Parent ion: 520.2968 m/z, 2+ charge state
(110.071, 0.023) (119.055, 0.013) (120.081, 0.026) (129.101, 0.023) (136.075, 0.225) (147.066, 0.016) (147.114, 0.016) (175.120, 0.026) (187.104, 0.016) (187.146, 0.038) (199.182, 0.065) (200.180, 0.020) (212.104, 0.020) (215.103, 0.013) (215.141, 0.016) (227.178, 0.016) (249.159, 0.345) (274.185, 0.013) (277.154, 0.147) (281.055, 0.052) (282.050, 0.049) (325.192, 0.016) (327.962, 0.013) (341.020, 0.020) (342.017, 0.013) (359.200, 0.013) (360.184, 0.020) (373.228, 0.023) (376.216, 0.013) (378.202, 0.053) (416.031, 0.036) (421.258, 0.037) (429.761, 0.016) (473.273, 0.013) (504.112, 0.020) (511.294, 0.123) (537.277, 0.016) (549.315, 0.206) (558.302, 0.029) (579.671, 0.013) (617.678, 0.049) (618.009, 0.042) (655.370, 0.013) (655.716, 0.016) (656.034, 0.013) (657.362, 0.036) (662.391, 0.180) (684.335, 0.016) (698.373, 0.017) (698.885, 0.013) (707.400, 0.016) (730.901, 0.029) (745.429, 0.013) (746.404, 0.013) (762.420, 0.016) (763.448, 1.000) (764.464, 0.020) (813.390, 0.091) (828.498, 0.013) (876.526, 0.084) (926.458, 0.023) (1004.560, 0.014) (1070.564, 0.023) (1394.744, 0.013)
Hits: {"YLTIQFVR": 0.90}
Modified residues: none
Monoisotopic mass: 1038.5862 Da
Precursor mass error: -6.9 ppm
Intensity explained: 70%
Backbone bonds with an ion: 7 of 7
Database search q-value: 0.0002
Source protein: Ubiquitin carboxyl-terminal hydrolase (CEY00_Acc22291, A0A2R6PSX2)
Taxon: Actinidia chinensis
Residues whose order the peaks leave open: none
Fragment assignments:
120.081 imm. F
136.075 imm. Y
175.120 y1
249.159 a2
274.185 y2
277.154 b2
373.228 y6-H2O++
378.202 b3
421.258 y3
429.761 y7-H2O++
473.273 b4-H2O
511.294 prec-H2O++
549.315 y4
662.391 y5
745.429 y6-H2O
763.448 y6
876.526 y7

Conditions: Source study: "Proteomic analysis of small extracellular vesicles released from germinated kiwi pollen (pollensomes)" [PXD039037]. Organism(s): Actinidia chinensis. Extracellular vesicles (pollensomes) were isolated from the medium of kiwi pollen germinated in vitro and profiled by proteomics. The aim was to characterise the vesicle proteome and its markers such as ALIX homolog. Conditions of this sample: material: extracellular vesicles from pollen; treatment: germinated pollen; medium: germination medium (10% sucrose, boric acid, calcium nitrate). Proteolysis: trypsin. The instrument used was TripleTOF 6600.